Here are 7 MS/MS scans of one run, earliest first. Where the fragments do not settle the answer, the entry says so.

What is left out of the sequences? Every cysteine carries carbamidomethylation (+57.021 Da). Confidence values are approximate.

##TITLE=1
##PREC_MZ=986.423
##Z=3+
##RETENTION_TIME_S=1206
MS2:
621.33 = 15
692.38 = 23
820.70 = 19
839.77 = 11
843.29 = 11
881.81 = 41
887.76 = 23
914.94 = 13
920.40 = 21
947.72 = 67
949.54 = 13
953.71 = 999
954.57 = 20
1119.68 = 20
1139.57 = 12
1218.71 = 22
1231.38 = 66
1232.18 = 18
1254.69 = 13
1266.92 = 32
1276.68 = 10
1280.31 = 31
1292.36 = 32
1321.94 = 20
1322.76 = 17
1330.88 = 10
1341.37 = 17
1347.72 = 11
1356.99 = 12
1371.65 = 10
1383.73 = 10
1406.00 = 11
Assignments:
  953.71 b16^2
  1280.31 b10
Best candidate: RWDNDDM[Oxidation]TDDIPESSLFSPMPSEEK
Posterior probability: 0.75
Alternatives: RWDNDDMTDDIPESSLFSPM[Oxidation]PSEEK (prob. 0.15)
The site of the modification is ambiguous.
Organism: Homo sapiens
Measured neutral mass: 2956.247 Da

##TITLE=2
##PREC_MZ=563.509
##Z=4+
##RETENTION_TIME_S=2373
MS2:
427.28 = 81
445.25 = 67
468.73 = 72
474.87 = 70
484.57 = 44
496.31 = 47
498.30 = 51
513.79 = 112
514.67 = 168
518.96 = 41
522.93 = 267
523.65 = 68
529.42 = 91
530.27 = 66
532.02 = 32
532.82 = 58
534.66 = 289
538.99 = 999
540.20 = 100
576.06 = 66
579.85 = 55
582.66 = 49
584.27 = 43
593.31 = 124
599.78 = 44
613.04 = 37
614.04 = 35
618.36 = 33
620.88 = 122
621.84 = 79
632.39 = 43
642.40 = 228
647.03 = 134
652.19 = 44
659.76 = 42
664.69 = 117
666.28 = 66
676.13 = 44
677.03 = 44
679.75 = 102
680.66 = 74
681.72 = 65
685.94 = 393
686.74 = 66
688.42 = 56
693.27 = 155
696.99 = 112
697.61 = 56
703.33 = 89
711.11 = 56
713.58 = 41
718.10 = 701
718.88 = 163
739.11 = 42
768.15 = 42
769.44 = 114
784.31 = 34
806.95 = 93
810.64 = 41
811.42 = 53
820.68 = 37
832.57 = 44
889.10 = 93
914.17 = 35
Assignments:
  427.28 y3
  513.79 y7^2
  647.03 y9^2
  685.94 y15^3
  693.27 b16^3
  703.33 y5
  718.10 y16^3
  889.10 y13^2
Best candidate: VPMM[Oxidation]LQDQEHHWYLHDR
Posterior probability: 0.55
Alternatives: VPM[Oxidation]MLQDQEHHWYLHDR (prob. 0.40)
The site of the modification is ambiguous.
Organism: Homo sapiens
Measured neutral mass: 2250.007 Da

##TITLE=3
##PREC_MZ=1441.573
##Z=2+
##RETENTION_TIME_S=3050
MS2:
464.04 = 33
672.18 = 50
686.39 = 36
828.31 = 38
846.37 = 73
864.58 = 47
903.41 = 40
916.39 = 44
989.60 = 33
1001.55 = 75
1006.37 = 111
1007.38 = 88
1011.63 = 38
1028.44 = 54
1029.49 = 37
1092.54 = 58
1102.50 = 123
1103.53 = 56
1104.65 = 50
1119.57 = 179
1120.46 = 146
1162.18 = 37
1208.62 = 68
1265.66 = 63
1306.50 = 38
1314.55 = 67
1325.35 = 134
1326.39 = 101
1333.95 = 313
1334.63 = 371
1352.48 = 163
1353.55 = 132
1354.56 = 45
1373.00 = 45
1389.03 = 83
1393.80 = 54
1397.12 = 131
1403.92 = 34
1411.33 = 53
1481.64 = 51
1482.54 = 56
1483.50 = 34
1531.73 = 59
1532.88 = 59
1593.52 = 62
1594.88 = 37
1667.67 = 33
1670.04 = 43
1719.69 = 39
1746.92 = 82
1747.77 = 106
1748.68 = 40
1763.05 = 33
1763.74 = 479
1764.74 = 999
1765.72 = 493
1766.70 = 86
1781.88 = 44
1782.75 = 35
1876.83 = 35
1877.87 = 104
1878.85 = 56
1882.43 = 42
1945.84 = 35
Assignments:
  828.31 b7-18
  846.37 b7
  1001.55 y8
  1006.37 b8
  1007.38 b8 isotope
  1092.54 y18^2
  1102.50 y9 or b9-17
  1119.57 b9
  1120.46 b9 isotope
  1265.66 y10
  1333.95 y22^2
  1334.63 y11-18
  1352.48 y11
  1353.55 y11 isotope
  1481.64 y12
  1482.54 y12 isotope
  1746.92 y15-17
  1747.77 y15-17 isotope
  1763.74 y15
  1876.83 y16
Best candidate: TDGCQHFCLPGQESYTCSCAQGYR
Posterior probability: 0.90
Share of listed intensity explained: 42%
Bond coverage: 9 of 23
Organism: Homo sapiens
Measured neutral mass: 2881.131 Da
Residues whose order the peaks leave open: T1-D2, G3-H6, P10-Q12, Y15-T16, C17-R24

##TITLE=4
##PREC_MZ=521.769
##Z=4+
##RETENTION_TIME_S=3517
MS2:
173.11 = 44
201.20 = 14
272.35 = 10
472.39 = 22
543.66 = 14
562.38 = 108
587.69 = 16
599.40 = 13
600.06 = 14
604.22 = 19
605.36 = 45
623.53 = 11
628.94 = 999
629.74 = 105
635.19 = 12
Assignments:
  628.94 b5
  629.74 b5 isotope
Best candidate: [Acetyl]-MRPDSPTMAAPAESLRRR
Posterior probability: 0.90
Share of listed intensity explained: 76%
Bond coverage: 1 of 17
Organism: Homo sapiens
Measured neutral mass: 2083.047 Da
Residues whose order the peaks leave open: M1-S5, P6-R18

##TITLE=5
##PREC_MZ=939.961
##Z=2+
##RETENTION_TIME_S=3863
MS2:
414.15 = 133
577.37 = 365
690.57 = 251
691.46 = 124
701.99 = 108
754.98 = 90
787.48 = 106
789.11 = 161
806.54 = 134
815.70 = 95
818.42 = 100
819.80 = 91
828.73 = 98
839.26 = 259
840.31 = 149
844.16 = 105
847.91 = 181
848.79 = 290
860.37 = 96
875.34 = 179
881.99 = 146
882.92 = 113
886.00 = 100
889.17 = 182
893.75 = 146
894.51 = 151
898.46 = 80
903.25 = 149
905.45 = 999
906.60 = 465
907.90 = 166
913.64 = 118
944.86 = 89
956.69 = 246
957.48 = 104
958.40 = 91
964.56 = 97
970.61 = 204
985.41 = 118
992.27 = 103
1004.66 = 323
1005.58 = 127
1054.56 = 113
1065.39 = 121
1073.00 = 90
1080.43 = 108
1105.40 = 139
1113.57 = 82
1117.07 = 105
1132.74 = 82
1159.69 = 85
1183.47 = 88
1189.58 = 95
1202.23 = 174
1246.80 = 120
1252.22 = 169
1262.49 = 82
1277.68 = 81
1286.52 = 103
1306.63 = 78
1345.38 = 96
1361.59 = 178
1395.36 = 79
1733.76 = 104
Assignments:
  577.37 y5
  690.57 y6
  691.46 y6 isotope
  754.98 y13^2
  818.42 y7
  847.91 y15^2
  875.34 b8
  905.45 y8
  906.60 y8 isotope
  1004.66 y9
  1005.58 y9 isotope
  1132.74 y10
  1189.58 b11
  1246.80 y11
  1361.59 y12
Best candidate: AIGEM[Oxidation]DNQVSQLTSELK
Posterior probability: 0.99
Share of listed intensity explained: 38%
Bond coverage: 10 of 16
Organism: Homo sapiens
Measured neutral mass: 1877.907 Da
Residues whose order the peaks leave open: A1-I2, G3-E4, T13-K17

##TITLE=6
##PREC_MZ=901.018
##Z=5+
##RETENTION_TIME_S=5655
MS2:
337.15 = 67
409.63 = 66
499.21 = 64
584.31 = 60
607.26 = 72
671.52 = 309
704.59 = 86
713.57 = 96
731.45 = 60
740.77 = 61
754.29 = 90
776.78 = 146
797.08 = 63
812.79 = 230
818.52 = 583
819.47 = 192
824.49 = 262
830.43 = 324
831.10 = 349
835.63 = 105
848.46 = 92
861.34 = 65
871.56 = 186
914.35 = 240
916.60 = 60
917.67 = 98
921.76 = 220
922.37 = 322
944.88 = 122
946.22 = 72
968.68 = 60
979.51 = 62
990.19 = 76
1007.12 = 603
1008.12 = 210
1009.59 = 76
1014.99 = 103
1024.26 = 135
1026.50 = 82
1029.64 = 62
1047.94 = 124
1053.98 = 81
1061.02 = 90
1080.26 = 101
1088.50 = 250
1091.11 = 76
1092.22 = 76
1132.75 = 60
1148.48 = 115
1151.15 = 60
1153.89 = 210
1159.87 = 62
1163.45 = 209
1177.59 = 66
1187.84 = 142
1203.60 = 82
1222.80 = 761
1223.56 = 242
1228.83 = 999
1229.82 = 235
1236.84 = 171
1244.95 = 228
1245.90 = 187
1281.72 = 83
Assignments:
  409.63 b7^2
  671.52 b6
  818.52 b7
  819.47 b7 isotope
  830.43 y22^3
  848.46 b15^2
  871.56 y15^2
  914.35 b16^2
  944.88 y16^2
  1007.12 b17^2
  1024.26 y18^2
  1026.50 b9-17
  1088.50 y19^2 or b28^3
  1091.11 y28^3
  1163.45 b20^2
  1203.60 a11
  1244.95 y22^2
Best candidate: RDTANLFPQTSLTLHMWPDTEGTFNVECLTTDHYTGGM[Oxidation]K
Posterior probability: 0.80
Alternatives: RDTANLFPQTSLTLHM[Oxidation]WPDTEGTFNVECLTTDHYTGGMK (prob. 0.05)
The site of the modification is ambiguous.
Organism: Homo sapiens
Measured neutral mass: 4500.054 Da

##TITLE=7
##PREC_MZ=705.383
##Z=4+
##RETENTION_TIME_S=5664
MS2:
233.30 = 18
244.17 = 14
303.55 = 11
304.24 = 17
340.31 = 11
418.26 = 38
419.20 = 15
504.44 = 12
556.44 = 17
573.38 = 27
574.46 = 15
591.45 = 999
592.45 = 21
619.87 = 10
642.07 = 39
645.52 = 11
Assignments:
  591.45 y11^2
  642.07 y12^2
Best candidate: EKVPSPHLSHLVVLTSGDTLYGLAER
Posterior probability: 0.60
Alternatives: other (prob. 0.40)
Measured neutral mass: 2817.503 Da

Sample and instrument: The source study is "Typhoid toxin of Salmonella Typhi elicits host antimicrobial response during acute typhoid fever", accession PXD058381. Sample source (organism): Homo sapiens. Plasma proteomics of human participants challenged with wild-type toxigenic or toxin-negative Salmonella Typhi, compared with uninfected baseline samples. The study asks which host proteins are released in response to typhoid toxin during bacteraemia. Sample details: material: blood plasma, immunodepleted of 14 abundant proteins. Digestion of the proteins employed trypsin. Mass spectrometer: LTQ Orbitrap Elite. Fragmentation method: CID. Fragment m/z values are accurate only to about 0.5.